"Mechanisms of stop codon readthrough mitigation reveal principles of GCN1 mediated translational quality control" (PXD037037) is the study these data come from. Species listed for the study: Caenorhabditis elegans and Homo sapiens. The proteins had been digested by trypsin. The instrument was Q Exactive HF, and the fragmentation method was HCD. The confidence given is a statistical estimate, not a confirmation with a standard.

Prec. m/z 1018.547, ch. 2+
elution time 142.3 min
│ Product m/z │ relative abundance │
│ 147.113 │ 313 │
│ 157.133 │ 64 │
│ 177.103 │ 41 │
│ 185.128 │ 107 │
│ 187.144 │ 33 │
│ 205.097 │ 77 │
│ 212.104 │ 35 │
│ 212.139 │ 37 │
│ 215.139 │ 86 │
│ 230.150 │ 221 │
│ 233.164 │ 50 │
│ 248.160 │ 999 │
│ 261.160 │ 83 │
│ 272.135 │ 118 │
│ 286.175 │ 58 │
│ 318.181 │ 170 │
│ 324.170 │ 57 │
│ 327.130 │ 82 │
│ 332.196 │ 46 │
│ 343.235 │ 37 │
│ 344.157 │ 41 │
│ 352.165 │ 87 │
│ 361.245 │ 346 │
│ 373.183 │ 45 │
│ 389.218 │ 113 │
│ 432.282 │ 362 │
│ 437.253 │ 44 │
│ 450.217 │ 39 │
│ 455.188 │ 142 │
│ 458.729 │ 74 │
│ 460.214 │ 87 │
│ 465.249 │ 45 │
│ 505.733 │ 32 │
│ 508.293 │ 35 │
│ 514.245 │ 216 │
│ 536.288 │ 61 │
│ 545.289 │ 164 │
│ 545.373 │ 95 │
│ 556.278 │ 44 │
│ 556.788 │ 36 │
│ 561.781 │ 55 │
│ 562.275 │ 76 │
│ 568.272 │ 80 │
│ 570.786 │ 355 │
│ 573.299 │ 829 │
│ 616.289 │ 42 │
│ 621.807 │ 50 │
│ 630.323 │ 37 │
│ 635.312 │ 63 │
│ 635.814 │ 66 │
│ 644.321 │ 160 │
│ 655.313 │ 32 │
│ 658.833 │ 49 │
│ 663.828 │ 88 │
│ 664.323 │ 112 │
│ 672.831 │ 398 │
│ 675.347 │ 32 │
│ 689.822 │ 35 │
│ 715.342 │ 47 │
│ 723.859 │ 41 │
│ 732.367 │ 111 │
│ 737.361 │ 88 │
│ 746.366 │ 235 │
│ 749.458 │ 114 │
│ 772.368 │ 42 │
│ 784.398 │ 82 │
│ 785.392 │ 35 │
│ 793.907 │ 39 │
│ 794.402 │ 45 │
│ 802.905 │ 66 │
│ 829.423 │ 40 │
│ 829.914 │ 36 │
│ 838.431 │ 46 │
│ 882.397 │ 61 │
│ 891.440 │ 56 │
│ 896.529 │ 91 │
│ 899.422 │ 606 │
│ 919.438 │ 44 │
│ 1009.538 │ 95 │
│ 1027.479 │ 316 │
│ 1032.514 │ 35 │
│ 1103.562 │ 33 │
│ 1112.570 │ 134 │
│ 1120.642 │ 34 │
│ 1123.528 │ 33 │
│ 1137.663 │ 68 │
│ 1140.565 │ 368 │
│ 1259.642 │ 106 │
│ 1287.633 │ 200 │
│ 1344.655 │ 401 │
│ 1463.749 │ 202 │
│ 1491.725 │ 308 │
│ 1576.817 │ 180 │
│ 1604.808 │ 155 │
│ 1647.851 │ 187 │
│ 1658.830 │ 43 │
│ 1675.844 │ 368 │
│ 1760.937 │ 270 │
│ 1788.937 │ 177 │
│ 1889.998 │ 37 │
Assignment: RDTSLPNDQLFGFLAITK (99%)
Calculated mass: 2035.0738 Da
Explained intensity: 88%
Backbone bonds with an ion: 15 of 17
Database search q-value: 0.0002
Protein: PERMeable eggshell (perm-4, O44144)
Protein positions: 133-150
Organism: Caenorhabditis elegans
Neutral mass: 2035.079 Da
Stretches of unproven order: R1-D2, P6-N7
Annotated peaks: 147.11 is y1; 157.13 is int(LA-CO); 177.10 is int(FG-CO); 185.13 is int(LA); 187.14 is int(IT-CO); 205.10 is int(FG); 212.10 is int(PN); 215.14 is int(IT); 230.15 is y2-H2O; 233.16 is int(LF-CO); 248.16 is y2; 261.16 is int(LF); 272.14 is b2; 286.18 is int(AIT); 318.18 is int(LFG); 327.13 is int(PND); 332.20 is int(FLA); 343.24 is y3-H2O; 352.17 is int(FGF); 361.25 is y3; 373.18 is b3; 389.22 is int(QLF); 432.28 is y4; 455.19 is int(PNDQ); 460.21 is b4; 465.25 is int(LFGF); 505.73 is b9-NH3²⁺; 514.25 is b9²⁺; 556.28 is b5-NH3; 561.78 is b10-H2O²⁺; 562.28 is b10-NH3²⁺; 568.27 is int(PNDQL); 570.79 is b10²⁺; 573.30 is b5; 635.31 is b11-H2O²⁺; 635.81 is b11-H2O²⁺ 13C; 644.32 is b11²⁺; 663.83 is b12-H2O²⁺; 664.32 is b12-NH3²⁺; 672.83 is b12²⁺; 715.34 is int(PNDQLF); 737.36 is b13-H2O²⁺; 746.37 is b13²⁺; 749.46 is y7; 784.40 is b7; 793.91 is b14-H2O²⁺; 794.40 is b14-NH3²⁺; 802.91 is b14²⁺; 829.42 is b15-H2O²⁺; 829.91 is b15-NH3²⁺; 838.43 is b15²⁺; 882.40 is b8-NH3; 896.53 is y8; 899.42 is b8; 1009.54 is prec-H2O²⁺; 1027.48 is b9; 1112.57 is a10; 1120.64 is y10-NH3; 1123.53 is b10-NH3; 1137.66 is y10; 1140.57 is b10; 1259.64 is a11; 1287.63 is b11; 1344.66 is b12; 1491.73 is b13; 1576.82 is a14; 1604.81 is b14; 1647.85 is a15; 1658.83 is b15-NH3; 1675.84 is b15; 1760.94 is a16; 1788.94 is b16